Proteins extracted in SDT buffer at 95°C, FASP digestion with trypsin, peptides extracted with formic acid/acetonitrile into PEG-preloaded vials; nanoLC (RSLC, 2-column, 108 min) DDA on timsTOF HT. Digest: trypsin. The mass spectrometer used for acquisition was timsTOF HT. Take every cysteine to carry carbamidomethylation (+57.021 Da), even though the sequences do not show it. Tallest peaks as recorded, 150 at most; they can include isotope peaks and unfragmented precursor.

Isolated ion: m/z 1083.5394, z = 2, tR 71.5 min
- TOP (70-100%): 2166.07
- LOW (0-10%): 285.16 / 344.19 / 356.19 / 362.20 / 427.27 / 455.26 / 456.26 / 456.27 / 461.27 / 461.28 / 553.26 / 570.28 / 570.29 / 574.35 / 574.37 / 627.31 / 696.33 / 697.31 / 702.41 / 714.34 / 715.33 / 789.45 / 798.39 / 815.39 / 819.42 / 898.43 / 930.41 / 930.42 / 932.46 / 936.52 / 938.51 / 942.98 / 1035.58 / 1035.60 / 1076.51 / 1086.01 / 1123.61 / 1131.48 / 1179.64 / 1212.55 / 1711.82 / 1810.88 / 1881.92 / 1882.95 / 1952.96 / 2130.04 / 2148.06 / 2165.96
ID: VNAAVDGSTDGGSVFSQLVQSK - 99%
Chemical formula: C91H148N26O35 | Theoretical neutral mass: 2165.0600 Da | Precursor error: +1.9 ppm | Matched intensity: 86%
Fragment matches:
285.16,b3
356.19,b4
362.20,y3
427.27,a5
455.26,b5
456.27,b5 isotope
461.27,y4
553.26,b6-NH3
570.29,b6
574.35,y5
627.31,b7
696.33,b8-H2O
697.31,b8-NH3
702.41,y6
714.34,b8
789.45,y7
815.39,b9
930.42,b10
932.46,y19-H2O++
936.52,y8
1035.58,y9
1131.48,b13
1179.64,y11
1212.55,b14-H2O
1711.82,y17
1810.88,y18
1881.92,y19
1952.96,y20
2166.07,prec